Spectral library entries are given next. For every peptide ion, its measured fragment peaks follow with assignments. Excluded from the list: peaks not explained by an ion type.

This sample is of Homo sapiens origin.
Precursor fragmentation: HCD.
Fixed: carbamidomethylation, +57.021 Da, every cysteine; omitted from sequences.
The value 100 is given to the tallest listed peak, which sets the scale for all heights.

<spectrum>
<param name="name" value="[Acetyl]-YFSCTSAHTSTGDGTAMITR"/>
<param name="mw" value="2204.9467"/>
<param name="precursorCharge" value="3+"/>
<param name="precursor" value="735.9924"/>
<masses>110.072 120.082 158.093 175.120 207.114 209.105 235.109 239.114 259.141 276.167 372.227 389.252 397.184 498.701 520.294 582.204 583.731 591.331 665.320 674.321 692.383 731.385 749.400 794.877 803.879 841.334 846.414 864.431 903.436 921.450 996.395 1004.479 1022.498 1091.521 1109.531 1192.562 1210.576 1347.633</masses>
<heights>29 45 6 21 8 12 8 8 10 20 3 35 8 4 58 12 5 74 17 12 20 10 100 11 10 6 6 15 8 47 6 8 27 10 42 12 34 8</heights>
<ion>"Imm-H" "Imm-F" "y1-NH3" "y1" "FS-CO internal" "AH internal" "FS internal" "HT internal" "y2-NH3" "y2" "y3-NH3" "y3" "TSAH internal" "b8^2+" "y4" "b4-H2O" "b10-H2O^2+" "y5" "y13-H2O^2+" "y13^2+" "y6" "y7-H2O" "y7" "y16-H2O^2+" "y16^2+" "b7-H2O" "y8-H2O" "y8" "y9-H2O" "y9" "b8" "y10-H2O" "y10" "y11-H2O" "y11" "y12-H2O" "y12" "y13"</ion>
</spectrum>
Confidence: 99%

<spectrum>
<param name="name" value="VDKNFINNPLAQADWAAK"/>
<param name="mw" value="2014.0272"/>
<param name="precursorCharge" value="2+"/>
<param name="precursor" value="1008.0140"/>
<masses>147.112 159.091 218.149 289.184 342.176 457.236 475.262 590.290 596.297 604.308 661.325 717.383 789.381 831.421 860.422 900.970 928.449 945.461 1070.560 1184.581 1226.630 1298.647 1411.706 1558.766 1672.823</masses>
<heights>37 12 38 28 38 31 36 21 13 31 27 27 35 10 32 10 18 23 100 35 10 70 25 13 12</heights>
<ion>"y1" "Imm-W" "y2" "y3" "INN internal" "b4" "y4" "y5" "PLAQAD internal" "b5" "y6" "b6" "y7" "b7" "y8" "y16^2+" "b8-NH3" "b8" "y10" "y11" "b11" "y12" "y13" "y14" "y15"</ion>
</spectrum>
Confidence: 90%